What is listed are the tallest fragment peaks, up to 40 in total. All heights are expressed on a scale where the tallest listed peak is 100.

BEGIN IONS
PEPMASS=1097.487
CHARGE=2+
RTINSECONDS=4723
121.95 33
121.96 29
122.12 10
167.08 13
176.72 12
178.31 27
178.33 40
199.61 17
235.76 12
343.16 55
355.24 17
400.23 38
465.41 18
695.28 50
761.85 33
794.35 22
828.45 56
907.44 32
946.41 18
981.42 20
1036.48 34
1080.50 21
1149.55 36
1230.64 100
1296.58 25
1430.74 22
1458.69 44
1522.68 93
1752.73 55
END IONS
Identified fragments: 695.28 -> y5 | 794.35 -> y6 +V | 907.44 -> y7 +L | 1036.48 -> y8 +E | 1149.55 -> y9 +L | 1296.58 -> y10 +M[Oxidation] | 1522.68 -> y12 +PE | 761.85 -> y12++ | 1752.73 -> y14 +DD | 343.16 -> b3 +VDQ | 1458.69 -> y12-CH4SO | 981.42 -> y16-H2O++
Suggested sequence: VDQVDDPEM[Oxidation]LELVEMEMR
Assignment confidence: very high, 99%
Calculated monoisotopic mass: 2192.9640 Da
Order not fixed by the main ion series: V1-Q3, P7-E8, E14-R18

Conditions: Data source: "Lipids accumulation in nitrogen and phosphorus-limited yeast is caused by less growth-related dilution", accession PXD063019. The study covers Yarrowia lipolytica and Rhodotorula toruloides. Enzymatic digestion was performed using trypsin. MS/MS fragmentation: HCD.